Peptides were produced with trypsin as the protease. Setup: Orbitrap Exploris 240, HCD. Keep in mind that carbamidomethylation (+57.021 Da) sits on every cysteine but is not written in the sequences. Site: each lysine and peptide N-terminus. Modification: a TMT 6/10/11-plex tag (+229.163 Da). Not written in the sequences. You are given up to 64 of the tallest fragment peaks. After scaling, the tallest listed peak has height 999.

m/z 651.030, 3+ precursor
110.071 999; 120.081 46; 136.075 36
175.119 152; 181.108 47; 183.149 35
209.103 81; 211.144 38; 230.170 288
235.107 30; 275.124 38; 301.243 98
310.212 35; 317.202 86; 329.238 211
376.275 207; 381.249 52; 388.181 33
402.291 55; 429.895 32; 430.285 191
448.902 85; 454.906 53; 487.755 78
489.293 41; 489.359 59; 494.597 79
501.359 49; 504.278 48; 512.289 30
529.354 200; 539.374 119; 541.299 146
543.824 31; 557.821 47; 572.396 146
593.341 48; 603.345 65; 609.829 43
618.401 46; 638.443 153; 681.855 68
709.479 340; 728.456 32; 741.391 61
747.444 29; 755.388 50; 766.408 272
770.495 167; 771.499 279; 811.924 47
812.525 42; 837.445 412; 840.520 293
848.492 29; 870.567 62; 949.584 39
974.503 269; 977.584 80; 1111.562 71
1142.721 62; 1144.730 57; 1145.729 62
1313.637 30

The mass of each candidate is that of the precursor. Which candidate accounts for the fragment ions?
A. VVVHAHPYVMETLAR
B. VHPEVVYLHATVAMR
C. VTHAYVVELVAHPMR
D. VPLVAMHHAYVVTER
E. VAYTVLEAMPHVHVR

Final answer: D, VPLVAMHHAYVVTER.

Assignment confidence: firm, 99%
Peak labels: 110.071 -> Imm-H, 136.075 -> Imm-Y, 175.119 -> y1, 181.108 -> int. HA-CO, 183.149 -> int. PL-CO, 209.103 -> int. HA, 211.144 -> int. PL, 230.170 -> intact tag, 235.107 -> int. AY, 275.124 -> int. HH, 301.243 -> a1, 310.212 -> int. PLV, 329.238 -> b1, 381.249 -> int. PLVA, 388.181 -> y3-NH3, 487.755 -> y8²⁺, 489.293 -> b7²⁺, 504.278 -> y4, 512.289 -> int. PLVAM, 539.374 -> b3, 557.821 -> b8²⁺, 593.341 -> b9²⁺, 603.345 -> y5, 638.443 -> b4, 709.479 -> b5, 766.408 -> y6, 811.924 -> y14²⁺, 812.525 -> a6, 837.445 -> y7, 840.520 -> b6, 949.584 -> a7, 974.503 -> y8, 977.584 -> b7, 1111.562 -> y9, 1313.637 -> y11